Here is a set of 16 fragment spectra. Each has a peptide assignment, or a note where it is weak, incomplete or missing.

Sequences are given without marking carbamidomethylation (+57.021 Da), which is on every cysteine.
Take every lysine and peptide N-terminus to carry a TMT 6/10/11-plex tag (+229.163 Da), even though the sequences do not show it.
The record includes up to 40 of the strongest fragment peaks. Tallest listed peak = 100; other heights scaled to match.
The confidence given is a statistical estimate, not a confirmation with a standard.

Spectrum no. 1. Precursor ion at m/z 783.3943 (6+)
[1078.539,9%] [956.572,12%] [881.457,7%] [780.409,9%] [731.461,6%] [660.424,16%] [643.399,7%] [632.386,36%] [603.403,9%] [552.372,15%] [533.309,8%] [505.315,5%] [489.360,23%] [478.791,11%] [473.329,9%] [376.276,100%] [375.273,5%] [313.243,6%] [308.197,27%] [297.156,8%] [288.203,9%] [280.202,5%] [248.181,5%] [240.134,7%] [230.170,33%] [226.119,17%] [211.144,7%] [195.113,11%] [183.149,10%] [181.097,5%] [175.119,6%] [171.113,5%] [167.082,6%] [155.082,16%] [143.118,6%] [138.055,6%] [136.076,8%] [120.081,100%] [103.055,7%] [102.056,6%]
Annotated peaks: -
Matches: not identified

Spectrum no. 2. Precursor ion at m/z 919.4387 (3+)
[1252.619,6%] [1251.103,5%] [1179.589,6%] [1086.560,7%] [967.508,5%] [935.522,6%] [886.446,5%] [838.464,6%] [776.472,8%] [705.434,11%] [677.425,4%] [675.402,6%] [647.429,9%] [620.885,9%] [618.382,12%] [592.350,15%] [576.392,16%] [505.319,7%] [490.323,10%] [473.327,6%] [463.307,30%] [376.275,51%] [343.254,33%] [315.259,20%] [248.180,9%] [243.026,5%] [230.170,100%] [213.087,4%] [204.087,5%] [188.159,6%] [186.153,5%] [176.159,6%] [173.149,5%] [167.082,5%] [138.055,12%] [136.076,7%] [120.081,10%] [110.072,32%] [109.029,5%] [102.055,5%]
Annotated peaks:
376.275 y1
505.319 y2
592.350 y3
705.434 y4
935.522 y6
343.254 b1
490.323 b2
618.382 b3
675.402 b4
838.464 b5
967.508 b6
1179.589 b8-H3PO4
315.259 a1
886.446 precursor-H3PO4+++
102.055 immonium E
120.081 immonium F
136.076 immonium Y
230.170 tag ion
Matches:
#1 LFQGYET(+79.97)EEREETELSEK isolated at M+1 | probable
#2 LFQGYETEEREET(+79.97)ELSEK isolated at M+1 | unlikely
Theoretical neutral mass: 2754.3043 Da
Intensity explained: 61%

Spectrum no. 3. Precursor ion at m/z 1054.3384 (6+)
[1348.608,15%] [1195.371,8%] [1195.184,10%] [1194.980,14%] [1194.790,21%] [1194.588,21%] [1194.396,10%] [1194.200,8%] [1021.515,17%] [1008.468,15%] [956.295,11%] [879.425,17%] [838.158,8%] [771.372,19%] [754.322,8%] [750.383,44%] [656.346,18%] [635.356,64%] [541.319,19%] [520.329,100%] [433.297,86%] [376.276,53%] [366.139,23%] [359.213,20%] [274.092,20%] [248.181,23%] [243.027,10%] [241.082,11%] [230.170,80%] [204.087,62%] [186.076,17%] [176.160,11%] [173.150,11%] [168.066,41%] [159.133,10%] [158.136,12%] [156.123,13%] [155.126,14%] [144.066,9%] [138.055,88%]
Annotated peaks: -
Matches: no peptide assigned

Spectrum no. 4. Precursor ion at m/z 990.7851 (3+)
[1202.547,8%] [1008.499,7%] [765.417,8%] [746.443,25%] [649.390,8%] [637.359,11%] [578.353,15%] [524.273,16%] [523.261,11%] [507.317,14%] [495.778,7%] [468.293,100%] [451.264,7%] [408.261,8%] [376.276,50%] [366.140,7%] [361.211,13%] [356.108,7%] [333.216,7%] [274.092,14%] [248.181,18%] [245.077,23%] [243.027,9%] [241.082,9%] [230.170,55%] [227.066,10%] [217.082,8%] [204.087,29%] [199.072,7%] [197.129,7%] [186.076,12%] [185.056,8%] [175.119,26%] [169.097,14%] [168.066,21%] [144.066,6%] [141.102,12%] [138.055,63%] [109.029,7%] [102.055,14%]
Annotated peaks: -
Matches: unknown

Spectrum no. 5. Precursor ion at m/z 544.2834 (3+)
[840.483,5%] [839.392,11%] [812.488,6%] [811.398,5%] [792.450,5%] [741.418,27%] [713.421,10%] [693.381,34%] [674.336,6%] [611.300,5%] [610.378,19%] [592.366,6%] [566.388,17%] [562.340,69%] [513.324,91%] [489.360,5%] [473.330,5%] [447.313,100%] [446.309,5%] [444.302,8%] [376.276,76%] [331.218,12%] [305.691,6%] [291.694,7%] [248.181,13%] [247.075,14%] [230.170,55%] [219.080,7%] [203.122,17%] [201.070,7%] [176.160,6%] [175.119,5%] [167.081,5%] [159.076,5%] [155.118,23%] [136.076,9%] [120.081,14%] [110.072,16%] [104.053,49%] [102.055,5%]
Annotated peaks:
376.276 y1
447.313 y2
562.340 y3
693.381 y4
792.450 y5
331.218 b1
444.302 b2
611.300 b3
839.392 b5
513.324 b3-H3PO4
610.378 b4-H3PO4
741.418 b5-H3PO4
840.483 b6-H3PO4
811.398 a5
219.080 MD-CO internal
247.075 MD internal
104.053 immonium M
230.170 tag ion
Matches:
#1 TIS(+79.97)PMVMDAK | confident
Theoretical neutral mass: 1629.8277 Da
Intensity explained: 75%

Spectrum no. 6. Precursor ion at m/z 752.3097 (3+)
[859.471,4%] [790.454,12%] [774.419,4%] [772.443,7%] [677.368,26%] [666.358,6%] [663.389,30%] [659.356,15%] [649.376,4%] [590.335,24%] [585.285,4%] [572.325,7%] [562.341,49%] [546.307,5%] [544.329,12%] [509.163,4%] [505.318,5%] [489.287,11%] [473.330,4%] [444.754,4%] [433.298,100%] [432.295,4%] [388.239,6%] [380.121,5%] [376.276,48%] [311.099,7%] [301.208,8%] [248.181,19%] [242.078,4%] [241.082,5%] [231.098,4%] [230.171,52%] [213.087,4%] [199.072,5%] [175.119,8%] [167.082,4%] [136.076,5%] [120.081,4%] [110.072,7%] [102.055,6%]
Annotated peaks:
376.276 y1
433.298 y2
562.341 y3
663.389 y4
301.208 b1
388.239 b2
489.287 b3
590.335 b4
677.368 b5
790.454 b6
544.329 y3-H2O
774.419 y5-H2O
572.325 b4-H2O
659.356 b5-H2O
772.443 b6-H2O
859.471 b7-H3PO4
649.376 a5
213.087 ET-H2O internal
231.098 ET internal
102.055 immonium E
230.171 tag ion
Matches:
#1 ASTTSLS(+79.97)GS(+79.97)DS(+79.97)ETEGK | probable
Theoretical neutral mass: 2253.9098 Da
Intensity explained: 80%

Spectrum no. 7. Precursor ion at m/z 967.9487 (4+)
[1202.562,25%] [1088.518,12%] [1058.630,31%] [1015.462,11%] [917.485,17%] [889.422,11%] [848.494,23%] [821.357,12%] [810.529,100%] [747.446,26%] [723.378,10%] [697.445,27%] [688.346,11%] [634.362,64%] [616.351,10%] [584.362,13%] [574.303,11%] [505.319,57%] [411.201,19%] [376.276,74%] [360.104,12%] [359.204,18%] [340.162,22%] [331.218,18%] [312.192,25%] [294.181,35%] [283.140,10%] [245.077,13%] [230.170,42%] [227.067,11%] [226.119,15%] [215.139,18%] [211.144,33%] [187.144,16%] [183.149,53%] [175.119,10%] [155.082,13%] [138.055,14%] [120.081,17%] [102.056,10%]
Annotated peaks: -
Matches: not identified

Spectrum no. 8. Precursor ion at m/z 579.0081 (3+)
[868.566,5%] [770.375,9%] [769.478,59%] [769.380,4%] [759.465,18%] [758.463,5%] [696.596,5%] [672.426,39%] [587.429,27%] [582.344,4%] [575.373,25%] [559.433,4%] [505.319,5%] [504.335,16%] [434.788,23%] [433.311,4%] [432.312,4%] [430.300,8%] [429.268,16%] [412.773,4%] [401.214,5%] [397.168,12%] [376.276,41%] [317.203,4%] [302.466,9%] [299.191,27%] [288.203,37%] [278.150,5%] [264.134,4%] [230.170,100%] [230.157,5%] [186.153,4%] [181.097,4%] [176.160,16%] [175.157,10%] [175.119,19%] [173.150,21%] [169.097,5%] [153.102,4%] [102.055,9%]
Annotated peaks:
376.276 y1
504.335 y2
575.373 y3
672.426 y4
769.478 y5
587.429 b1
868.566 b4-H3PO4
434.788 b4-H3PO4++
559.433 a1
230.170 tag ion
Matches:
#1 KPTT(+79.97)PPAQK | likely
#2 KPT(+79.97)TPPAQK | unlikely

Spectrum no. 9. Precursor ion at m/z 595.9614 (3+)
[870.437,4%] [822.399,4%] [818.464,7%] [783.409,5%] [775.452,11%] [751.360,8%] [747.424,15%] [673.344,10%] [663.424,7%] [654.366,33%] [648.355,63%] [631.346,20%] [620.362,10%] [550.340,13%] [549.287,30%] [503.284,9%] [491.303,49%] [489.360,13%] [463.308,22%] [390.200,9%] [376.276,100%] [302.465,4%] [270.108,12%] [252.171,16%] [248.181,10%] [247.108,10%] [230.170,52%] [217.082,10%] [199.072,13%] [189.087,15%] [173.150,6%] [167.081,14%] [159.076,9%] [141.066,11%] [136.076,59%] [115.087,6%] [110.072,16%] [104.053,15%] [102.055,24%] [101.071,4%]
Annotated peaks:
376.276 y1
491.303 y2
654.366 y3
783.409 y4
870.437 y5
549.287 b3-H3PO4
648.355 b4-H3PO4
747.424 b5-H3PO4
818.464 b6-H3PO4
141.066 AS-H2O internal
159.076 AS internal
189.087 SE-CO internal
199.072 SE-H2O internal
217.082 SE internal
102.055 immonium E
136.076 immonium Y
230.170 tag ion
Matches:
#1 SYS(+79.97)VVASEYDK | likely
#2 S(+79.97)YSVVASEYDK | unlikely

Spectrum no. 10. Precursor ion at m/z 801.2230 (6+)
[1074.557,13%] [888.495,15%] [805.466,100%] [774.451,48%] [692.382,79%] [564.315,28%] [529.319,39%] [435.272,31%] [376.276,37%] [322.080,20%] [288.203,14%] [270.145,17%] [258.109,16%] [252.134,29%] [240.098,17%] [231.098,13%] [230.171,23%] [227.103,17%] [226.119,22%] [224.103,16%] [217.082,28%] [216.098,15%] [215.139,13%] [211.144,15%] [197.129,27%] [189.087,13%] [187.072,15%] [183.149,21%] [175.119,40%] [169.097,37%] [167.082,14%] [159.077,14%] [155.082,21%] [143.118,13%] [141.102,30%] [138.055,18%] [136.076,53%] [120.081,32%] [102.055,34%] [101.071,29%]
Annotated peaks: -
Matches: none found

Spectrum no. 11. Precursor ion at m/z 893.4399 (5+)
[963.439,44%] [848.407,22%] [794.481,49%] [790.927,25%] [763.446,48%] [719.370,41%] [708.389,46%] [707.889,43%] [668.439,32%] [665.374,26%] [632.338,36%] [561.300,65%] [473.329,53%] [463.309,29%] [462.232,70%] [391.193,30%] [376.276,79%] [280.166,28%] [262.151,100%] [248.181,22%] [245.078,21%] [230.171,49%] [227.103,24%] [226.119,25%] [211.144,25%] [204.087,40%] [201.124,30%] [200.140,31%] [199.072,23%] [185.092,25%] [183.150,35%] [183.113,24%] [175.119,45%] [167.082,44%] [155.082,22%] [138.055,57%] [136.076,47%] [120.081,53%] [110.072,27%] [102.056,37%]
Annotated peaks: -
Matches: not identified

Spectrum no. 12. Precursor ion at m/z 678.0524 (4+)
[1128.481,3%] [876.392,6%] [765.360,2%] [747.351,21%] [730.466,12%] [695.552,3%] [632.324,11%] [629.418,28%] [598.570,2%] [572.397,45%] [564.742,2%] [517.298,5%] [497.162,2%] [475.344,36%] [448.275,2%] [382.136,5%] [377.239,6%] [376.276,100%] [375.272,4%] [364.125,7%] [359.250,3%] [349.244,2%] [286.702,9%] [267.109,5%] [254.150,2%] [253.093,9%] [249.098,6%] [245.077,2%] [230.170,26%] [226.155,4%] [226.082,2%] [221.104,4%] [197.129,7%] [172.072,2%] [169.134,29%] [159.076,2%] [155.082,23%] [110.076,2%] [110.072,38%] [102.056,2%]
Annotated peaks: -
Matches: unidentified

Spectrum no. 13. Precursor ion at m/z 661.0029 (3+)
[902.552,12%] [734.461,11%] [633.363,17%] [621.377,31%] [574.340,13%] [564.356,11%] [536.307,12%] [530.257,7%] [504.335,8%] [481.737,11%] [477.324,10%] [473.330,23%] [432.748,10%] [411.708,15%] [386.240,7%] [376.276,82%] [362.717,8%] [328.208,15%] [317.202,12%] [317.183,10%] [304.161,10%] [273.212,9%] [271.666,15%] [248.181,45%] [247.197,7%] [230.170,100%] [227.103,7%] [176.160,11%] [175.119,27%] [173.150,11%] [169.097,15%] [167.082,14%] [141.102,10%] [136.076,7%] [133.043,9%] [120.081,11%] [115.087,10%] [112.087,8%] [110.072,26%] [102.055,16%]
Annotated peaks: -
Matches: unassigned

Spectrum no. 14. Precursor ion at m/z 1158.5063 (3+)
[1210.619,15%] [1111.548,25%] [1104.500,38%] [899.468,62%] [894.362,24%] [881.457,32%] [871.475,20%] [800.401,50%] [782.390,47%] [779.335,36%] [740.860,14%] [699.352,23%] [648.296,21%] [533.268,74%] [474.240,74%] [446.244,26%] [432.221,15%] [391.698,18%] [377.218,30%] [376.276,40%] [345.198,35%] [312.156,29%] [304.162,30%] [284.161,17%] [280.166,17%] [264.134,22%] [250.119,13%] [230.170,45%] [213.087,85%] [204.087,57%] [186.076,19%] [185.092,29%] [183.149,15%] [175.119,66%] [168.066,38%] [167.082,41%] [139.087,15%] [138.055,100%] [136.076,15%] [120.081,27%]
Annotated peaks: -
Matches: no confident match

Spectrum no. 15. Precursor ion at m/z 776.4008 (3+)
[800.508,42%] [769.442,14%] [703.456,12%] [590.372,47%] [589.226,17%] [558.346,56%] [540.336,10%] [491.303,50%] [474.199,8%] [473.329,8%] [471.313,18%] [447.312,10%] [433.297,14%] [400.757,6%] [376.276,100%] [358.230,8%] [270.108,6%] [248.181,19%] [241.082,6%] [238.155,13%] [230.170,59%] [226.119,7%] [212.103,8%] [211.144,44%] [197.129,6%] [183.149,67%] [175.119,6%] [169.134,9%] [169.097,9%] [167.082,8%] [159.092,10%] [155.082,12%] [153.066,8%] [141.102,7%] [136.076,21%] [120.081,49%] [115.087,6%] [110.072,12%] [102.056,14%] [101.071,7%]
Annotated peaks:
376.276 y1
491.303 y2
590.372 y3
703.456 y4
800.508 y5
400.757 y5++
358.230 b2
471.313 b3
558.346 b4
769.442 b7
540.336 b4-H2O
155.082 PG internal
183.149 LP-CO internal
211.144 LP internal
212.103 PGG internal
474.199 PGGFD internal
589.226 PGGFDD internal
120.081 immonium F
230.170 tag ion
Matches:
#1 GALSPGGFDDS(+79.97)TLPLVDK | likely
#2 GALSPGGFDDST(+79.97)LPLVDK | unlikely

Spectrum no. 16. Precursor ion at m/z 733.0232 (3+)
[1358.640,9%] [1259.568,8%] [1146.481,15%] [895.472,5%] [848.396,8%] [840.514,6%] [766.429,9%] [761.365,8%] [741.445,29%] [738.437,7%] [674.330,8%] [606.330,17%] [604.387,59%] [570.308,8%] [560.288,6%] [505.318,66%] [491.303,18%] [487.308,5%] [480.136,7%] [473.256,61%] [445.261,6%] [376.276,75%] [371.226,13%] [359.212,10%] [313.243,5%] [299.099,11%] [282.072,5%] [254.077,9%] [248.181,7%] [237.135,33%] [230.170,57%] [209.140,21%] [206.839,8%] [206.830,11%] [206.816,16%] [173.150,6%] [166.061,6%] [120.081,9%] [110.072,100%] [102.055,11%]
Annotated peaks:
376.276 y1
505.318 y2
604.387 y3
741.445 y4
371.226 y4++
840.514 y5
560.288 b3
674.330 b4
761.365 b5
848.396 b6
487.308 y2-H2O
1146.481 b9-H3PO4
1259.568 b10-H3PO4
1358.640 b11-H3PO4
209.140 VH-CO internal
237.135 VH internal
102.055 immonium E
110.072 immonium H
230.170 tag ion
Matches:
#1 SENNSSNS(+79.97)DIVHVEK | likely
#2 SENNSS(+79.97)NSDIVHVEK | unlikely

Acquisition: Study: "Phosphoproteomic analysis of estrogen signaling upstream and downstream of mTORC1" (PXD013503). Organism of origin: Homo sapiens. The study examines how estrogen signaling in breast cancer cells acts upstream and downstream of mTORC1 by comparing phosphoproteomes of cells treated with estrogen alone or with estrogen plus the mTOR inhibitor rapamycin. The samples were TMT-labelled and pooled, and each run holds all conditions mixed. Acquisition was done on Q Exactive.